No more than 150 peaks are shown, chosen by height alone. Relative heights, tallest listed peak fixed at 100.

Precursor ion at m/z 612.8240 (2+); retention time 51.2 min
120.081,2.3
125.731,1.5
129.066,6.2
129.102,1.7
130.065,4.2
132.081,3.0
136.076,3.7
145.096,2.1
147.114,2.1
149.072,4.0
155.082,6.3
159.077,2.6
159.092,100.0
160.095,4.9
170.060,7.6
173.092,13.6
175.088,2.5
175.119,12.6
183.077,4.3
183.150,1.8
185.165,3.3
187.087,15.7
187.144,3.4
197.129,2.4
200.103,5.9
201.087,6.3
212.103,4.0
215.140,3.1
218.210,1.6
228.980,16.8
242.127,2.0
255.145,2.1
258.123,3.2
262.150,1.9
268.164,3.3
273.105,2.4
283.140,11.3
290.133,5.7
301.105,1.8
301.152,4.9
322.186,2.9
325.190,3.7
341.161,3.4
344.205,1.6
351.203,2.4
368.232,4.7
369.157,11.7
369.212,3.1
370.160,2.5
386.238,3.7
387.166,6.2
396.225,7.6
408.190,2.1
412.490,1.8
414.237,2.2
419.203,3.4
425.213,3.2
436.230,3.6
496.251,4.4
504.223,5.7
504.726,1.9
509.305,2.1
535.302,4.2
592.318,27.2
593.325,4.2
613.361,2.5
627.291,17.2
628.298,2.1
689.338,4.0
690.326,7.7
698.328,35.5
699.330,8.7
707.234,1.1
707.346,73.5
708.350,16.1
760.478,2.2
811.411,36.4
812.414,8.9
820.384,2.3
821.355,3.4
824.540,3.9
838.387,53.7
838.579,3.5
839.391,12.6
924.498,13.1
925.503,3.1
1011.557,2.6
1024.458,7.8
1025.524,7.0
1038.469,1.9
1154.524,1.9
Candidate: AGATLLAM(ox)AYAR (confidence 99%)
Modifications: oxidation on M8
Formula: C53H89N15O16S
Precursor mass error: +0.2 ppm
Intensity explained: 25%
Backbone bonds with an ion: 7 of 11
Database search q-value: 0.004
Precursor neutral mass: 1223.633 Da
Ions assigned: 129.066 b_2, 136.076 immonium Y, 175.119 y_1, 200.103 b_3, 283.140 b_4-H2O, 301.152 b_4, 386.238 a_5, 396.225 b_5-H2O, 414.237 b_5, 509.305 b_6-H2O, 627.291 y_5, 628.298 y_5 13C, 698.328 y_6, 699.330 y_6 13C, 811.411 y_7, 812.414 y_7 13C, 924.498 y_8, 925.503 y_8 13C

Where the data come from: Experimental condition: organism: Metallosphaera javensis and Candidatus Micrarchaeota ARM-1; material: whole cells; treatment: co-culture with symbiont ARM-1. Digested with trypsin. Precursors were fragmented using HCD; instrument: Orbitrap Exploris 480.